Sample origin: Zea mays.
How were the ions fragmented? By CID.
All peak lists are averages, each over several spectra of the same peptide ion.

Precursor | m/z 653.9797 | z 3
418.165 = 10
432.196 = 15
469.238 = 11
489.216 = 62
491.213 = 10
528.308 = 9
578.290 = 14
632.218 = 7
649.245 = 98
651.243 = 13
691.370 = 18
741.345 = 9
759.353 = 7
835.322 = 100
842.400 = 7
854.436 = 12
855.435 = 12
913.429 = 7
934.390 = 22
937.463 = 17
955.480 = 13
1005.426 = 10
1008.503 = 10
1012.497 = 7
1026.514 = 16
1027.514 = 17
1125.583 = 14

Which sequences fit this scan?
LPAVFYYTAVWC(+57.02)GPC(+57.02)R
Estimated probability: 99%

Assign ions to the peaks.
[(418.165, "y6^2+"), (432.196, "y3"), (489.216, "y4"), (528.308, "b5"), (578.290, "PAVFY internal"), (632.218, "y5-NH3"), (649.245, "y5"), (691.370, "b6"), (741.345, "PAVFYY internal"), (835.322, "y6"), (854.436, "b7"), (855.435, "b7 13C"), (934.390, "y7"), (937.463, "b8-H2O"), (955.480, "b8"), (1005.426, "y8"), (1008.503, "b9-H2O"), (1026.514, "b9"), (1027.514, "b9 13C"), (1125.583, "b10")]

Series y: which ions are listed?
y3, y4, y5, y6, y7 and y8.

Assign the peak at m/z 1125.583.
Ion: b10. m/z: 1125.583. Corresponds to the first 10 residues (LPAVFYYTAV), charge 1+.